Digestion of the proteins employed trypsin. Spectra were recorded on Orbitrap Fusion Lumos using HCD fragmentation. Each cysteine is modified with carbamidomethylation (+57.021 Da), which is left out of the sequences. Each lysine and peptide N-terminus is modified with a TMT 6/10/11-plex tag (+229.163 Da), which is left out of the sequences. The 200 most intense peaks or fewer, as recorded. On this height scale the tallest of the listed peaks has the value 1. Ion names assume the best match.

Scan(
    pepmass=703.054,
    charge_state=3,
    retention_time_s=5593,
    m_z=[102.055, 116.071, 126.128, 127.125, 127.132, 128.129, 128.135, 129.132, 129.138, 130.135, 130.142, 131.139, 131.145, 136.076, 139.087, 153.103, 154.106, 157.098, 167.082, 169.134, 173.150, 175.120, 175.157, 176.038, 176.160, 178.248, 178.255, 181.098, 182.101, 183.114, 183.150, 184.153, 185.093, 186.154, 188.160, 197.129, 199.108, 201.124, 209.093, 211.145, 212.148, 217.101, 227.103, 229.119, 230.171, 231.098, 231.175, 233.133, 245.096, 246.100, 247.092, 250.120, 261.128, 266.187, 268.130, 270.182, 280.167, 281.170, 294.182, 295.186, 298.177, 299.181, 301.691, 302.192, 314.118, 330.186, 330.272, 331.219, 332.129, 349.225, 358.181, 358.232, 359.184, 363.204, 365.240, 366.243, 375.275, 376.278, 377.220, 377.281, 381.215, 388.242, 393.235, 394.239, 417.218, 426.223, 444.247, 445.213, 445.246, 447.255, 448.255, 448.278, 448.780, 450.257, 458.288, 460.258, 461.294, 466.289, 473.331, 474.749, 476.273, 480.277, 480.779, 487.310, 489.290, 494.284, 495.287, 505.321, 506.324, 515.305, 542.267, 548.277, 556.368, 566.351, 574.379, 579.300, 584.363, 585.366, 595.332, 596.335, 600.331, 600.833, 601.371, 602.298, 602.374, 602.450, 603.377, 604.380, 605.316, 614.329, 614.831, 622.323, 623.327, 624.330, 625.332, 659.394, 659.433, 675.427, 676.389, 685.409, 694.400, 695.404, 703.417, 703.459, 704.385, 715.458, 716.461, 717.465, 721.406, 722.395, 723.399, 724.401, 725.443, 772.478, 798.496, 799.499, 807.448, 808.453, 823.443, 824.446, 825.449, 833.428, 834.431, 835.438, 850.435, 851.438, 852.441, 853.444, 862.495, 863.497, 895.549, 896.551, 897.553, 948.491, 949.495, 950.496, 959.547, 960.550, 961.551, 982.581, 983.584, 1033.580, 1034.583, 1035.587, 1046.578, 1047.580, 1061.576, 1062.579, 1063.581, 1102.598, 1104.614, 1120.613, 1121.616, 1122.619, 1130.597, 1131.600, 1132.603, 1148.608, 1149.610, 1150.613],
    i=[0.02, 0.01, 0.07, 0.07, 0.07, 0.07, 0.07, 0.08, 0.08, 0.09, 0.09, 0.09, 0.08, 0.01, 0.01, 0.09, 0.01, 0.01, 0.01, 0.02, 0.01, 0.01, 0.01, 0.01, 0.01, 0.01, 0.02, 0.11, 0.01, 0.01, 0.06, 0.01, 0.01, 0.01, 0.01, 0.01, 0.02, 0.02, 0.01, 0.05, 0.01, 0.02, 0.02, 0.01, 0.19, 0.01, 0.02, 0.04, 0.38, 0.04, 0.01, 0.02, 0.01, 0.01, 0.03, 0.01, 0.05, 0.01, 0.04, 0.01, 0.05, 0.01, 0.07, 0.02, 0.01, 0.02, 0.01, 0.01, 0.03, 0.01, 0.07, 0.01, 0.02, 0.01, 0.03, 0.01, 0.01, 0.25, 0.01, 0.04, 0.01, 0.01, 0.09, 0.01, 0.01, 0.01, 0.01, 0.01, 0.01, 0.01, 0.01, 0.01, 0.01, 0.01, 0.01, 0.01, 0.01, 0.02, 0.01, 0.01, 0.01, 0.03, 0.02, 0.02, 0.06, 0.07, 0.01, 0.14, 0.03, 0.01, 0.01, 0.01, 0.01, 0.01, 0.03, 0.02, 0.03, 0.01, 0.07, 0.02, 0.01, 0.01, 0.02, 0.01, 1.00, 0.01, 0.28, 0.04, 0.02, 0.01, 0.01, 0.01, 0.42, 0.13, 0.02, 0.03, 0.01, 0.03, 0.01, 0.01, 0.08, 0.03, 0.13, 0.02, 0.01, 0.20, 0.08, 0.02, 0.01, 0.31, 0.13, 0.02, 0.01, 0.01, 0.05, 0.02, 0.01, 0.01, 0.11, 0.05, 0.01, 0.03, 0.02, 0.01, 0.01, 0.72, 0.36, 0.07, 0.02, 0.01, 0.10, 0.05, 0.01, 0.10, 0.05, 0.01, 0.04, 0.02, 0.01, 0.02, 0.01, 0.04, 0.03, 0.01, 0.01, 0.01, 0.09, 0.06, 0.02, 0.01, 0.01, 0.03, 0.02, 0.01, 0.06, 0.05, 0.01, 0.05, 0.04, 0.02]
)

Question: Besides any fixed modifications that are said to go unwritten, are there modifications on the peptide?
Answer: Yes, the following: oxidation on M10.

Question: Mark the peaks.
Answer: 376.278 y1 +K, 505.321 y2 +E, 602.374 y3 +P, 301.691 y3 2+, 715.458 y4 +L, 358.232 y4 2+, 862.495 y5 +M[Oxidation], 959.547 y6 +P, 480.277 y6 2+, 1046.578 y7 +S, 807.448 y12 2+, 393.235 b1 +Y, 494.284 b2 +T, 623.327 b3 +E, 722.395 b4 +V, 851.438 b5 +E, 948.491 b6 +P, 1061.576 b7 +L, 1148.608 b8 +S, 487.310 y2-H2O, 584.363 y3-H2O, 349.225 y4-H2O 2+, 798.496 y5-CH4SO, 895.549 y6-CH4SO, 448.278 y6-CH4SO 2+, 982.581 y7-CH4SO, 476.273 b2-H2O, 605.316 b3-H2O, 833.428 b5-H2O, 1130.597 b8-H2O, 365.240 a1, 466.289 a2, 595.332 a3, 694.400 a4, 823.443 a5, 1033.580 a7, 1120.613 a8, 157.098 int. SP-CO, 167.082 int. SP-H2O, 183.114 int. LS-H2O, 183.150 int. PL-CO, 185.093 int. SP, 199.108 int. EP-CO, 201.124 int. LS, 209.093 int. EP-H2O, 211.145 int. PL, 217.101 int. PM[Oxidation]-CO, 227.103 int. EP, 229.119 int. EV, 231.098 int. TE, 233.133 int. M[Oxidation]L-CO, 245.096 int. PM[Oxidation], 261.128 int. M[Oxidation]L, 280.167 int. PLS-H2O, 298.177 int. PLS, 314.118 int. SPM[Oxidation]-H2O, 332.129 int. SPM[Oxidation], 358.181 int. PM[Oxidation]L, 445.213 int. LSPM[Oxidation], 542.267 int. PLSPM[Oxidation], 102.055 imm E, 136.076 imm Y, 230.171 intact tag, 126.128 tag reporter, 127.125 tag reporter, 127.132 tag reporter, 128.129 tag reporter, 128.135 tag reporter, 129.132 tag reporter, 129.138 tag reporter, 130.135 tag reporter, 130.142 tag reporter, 131.139 tag reporter, 131.145 tag reporter, 184.153 int. PL-CO M+1, 212.148 int. PL M+1, 231.175 intact tag M+1, 246.100 int. PM[Oxidation] M+1, 281.170 int. PLS-H2O M+1, 299.181 int. PLS M+1, 302.192 y3 2+ M+1, 359.184 int. PM[Oxidation]L M+1, 366.243 a1 M+1, 377.281 y1 M+1, 394.239 b1 M+1, 448.780 y6-CH4SO 2+ M+1, 480.779 y6 2+ M+1, 495.287 b2 M+1, 506.324 y2 M+1, 585.366 y3-H2O M+1, 596.335 a3 M+1, 603.377 y3 M+1, 604.380 y3 M+2, 624.330 b3 M+1, 625.332 b3 M+2, 695.404 a4 M+1, 716.461 y4 M+1, 717.465 y4 M+2, 723.399 b4 M+1, 724.401 b4 M+2, 799.499 y5-CH4SO M+1, 824.446 a5 M+1, 825.449 a5 M+2, 834.431 b5-H2O M+1, 835.438 b5-H2O M+2, 852.441 b5 M+1, 853.444 b5 M+2, 863.497 y5 M+1, 896.551 y6-CH4SO M+1, 897.553 y6-CH4SO M+2, 949.495 b6 M+1, 950.496 b6 M+2, 960.550 y6 M+1, 961.551 y6 M+2, 983.584 y7-CH4SO M+1, 1034.583 a7 M+1, 1035.587 a7 M+2, 1047.580 y7 M+1, 1062.579 b7 M+1, 1063.581 b7 M+2, 1121.616 a8 M+1, 1122.619 a8 M+2, 1131.600 b8-H2O M+1, 1132.603 b8-H2O M+2, 1149.610 b8 M+1, 1150.613 b8 M+2

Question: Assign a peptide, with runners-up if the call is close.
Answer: YTEVEPLSPM[Oxidation]LPEK (prob. 0.99)

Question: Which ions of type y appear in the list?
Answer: y1, y2, y3, y4, y5, y6, y7 and y12.

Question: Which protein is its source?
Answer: Uncharacterized protein (Dhaf_0753, B8FW31), residues 148 to 161.

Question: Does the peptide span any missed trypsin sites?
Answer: Zero missed sites.